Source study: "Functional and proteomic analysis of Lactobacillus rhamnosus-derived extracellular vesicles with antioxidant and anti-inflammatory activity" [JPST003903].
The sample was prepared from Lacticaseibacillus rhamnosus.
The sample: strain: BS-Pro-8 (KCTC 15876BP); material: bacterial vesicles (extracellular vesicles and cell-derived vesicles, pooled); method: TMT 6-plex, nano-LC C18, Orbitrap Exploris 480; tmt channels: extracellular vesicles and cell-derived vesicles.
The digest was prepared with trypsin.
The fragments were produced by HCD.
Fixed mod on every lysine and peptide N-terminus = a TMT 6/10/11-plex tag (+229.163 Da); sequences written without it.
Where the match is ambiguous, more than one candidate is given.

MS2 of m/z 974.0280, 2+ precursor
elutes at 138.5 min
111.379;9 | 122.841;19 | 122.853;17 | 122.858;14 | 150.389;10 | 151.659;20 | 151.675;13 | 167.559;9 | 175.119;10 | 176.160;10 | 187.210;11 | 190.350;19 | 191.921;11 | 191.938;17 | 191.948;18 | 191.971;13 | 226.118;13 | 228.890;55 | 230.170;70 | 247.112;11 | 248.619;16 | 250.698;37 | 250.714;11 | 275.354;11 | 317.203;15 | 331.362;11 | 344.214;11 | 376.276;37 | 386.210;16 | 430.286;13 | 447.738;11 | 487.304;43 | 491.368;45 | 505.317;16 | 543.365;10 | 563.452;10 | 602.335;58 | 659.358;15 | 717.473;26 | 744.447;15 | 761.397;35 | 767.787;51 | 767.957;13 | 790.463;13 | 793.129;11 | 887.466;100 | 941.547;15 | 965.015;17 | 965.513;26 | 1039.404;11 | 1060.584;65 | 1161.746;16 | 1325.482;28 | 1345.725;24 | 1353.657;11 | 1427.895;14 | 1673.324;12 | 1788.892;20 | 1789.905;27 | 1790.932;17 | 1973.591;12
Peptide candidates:
  SLGN[+0.9840]GIDPMDVIEK (0.99)
Precursor mass error: -1.1 ppm; Bond coverage: 9 of 13; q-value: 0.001; Precursor neutral mass: 1946.041 Da; Residues whose order the peaks leave open: I6-D7, P8-D10, V11-I12
What each peak is: intact tag = 230.170 | b1 = 317.203 | y1 = 376.276 | b2 = 430.286 | b3 = 487.304 | y2 = 505.317 | b4 = 602.335 | b5 = 659.358 | y4 = 717.473 | b7 = 887.466 | parent-H2O++ = 965.015 | parent-NH3++ = 965.513 | y7 = 1060.584 | y10 = 1345.725